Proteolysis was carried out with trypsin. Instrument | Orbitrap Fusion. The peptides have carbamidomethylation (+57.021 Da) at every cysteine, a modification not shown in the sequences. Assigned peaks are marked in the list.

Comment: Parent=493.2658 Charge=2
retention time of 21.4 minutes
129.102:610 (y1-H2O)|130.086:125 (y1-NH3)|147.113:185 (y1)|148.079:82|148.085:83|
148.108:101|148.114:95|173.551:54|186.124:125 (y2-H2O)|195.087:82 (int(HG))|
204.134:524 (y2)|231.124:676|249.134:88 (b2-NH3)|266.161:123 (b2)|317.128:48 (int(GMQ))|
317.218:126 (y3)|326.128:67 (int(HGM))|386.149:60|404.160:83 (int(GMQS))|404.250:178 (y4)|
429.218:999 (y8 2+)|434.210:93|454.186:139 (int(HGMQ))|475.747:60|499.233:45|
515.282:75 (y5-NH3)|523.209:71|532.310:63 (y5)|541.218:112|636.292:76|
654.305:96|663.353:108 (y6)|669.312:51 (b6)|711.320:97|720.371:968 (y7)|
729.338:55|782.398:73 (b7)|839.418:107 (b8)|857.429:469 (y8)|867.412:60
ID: KHGMQSLGK (firm, 99%)
Modified residues: none; Matched intensity: 74%; Measured neutral mass: 984.517 Da